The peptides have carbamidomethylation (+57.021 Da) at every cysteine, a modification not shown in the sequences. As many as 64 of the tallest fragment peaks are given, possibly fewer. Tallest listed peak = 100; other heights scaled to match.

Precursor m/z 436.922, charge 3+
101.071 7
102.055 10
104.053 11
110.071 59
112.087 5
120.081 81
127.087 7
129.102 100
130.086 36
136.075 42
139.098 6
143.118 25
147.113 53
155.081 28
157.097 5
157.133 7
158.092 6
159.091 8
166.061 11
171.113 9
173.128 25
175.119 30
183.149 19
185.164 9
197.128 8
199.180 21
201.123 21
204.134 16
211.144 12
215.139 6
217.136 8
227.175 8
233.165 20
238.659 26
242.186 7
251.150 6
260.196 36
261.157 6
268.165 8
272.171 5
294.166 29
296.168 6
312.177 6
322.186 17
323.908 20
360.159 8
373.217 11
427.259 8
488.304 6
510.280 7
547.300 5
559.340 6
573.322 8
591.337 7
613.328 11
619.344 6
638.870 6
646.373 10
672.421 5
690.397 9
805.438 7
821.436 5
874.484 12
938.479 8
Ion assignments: y1 +K (147.113), y2 +L (260.196), y4 +LD (488.304), y5 +M (619.344), y7 +SV (805.438), b2 +RH (294.166), b5 +PLS (591.337), b5++ (296.168), b6 +V (690.397), b7 +M (821.436), y1-H2O (129.102), y1-NH3 (130.086), y2-H2O (242.186), b5-H2O (573.322), imm(M) (104.053), imm(H) (110.071), imm(R-NH3) (112.087)
Proposed peptides:
  RHPLSVMLDLK [99%]
Modified residues: none
Chemical formula: C58H101N17O15S
Bonds covered: 7 of 10
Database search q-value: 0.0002
From protein: THO complex subunit 5 (THOC5, Q13769)
Residues: 343-353
Taxon: Homo sapiens
Measured neutral mass: 1307.744 Da

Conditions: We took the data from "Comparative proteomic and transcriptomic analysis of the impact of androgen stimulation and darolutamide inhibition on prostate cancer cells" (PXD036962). Organism(s): Homo sapiens. The sample: strain: VCaP; material: prostate cancer cell line. The proteins had been digested by trypsin. Instrument: Q Exactive Plus (fragmentation by HCD).